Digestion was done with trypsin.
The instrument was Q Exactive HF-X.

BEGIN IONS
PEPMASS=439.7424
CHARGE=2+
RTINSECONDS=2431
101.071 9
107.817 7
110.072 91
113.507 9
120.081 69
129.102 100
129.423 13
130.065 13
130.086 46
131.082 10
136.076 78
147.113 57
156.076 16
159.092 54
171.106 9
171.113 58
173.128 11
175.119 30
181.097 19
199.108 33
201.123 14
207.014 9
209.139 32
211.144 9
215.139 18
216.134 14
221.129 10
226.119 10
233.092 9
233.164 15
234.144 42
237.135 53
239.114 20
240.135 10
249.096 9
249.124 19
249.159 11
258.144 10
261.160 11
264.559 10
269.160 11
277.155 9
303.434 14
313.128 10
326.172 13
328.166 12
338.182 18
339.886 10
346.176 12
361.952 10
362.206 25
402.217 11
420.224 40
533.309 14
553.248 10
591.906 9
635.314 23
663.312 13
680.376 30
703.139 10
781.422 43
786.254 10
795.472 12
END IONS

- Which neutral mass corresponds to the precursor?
  Applying (m/z − 1.00728) × 2 yields 877.470 Da.

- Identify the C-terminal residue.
  K, lysine.

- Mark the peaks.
  147.113	y1
234.144	y2
420.224	y3
533.309	y4
680.376	y5
781.422	y6
199.108	b2
346.176	b3
129.102	y1-H2O
130.086	y1-NH3
216.134	y2-H2O
402.217	y3-H2O
181.097	b2-H2O
328.166	b3-H2O
171.113	a2
362.206	int TFL
120.081	imm. F
159.092	imm. W

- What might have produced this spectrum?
  PTFLWSK [confident, 99%]

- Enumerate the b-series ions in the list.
  b2 and b3.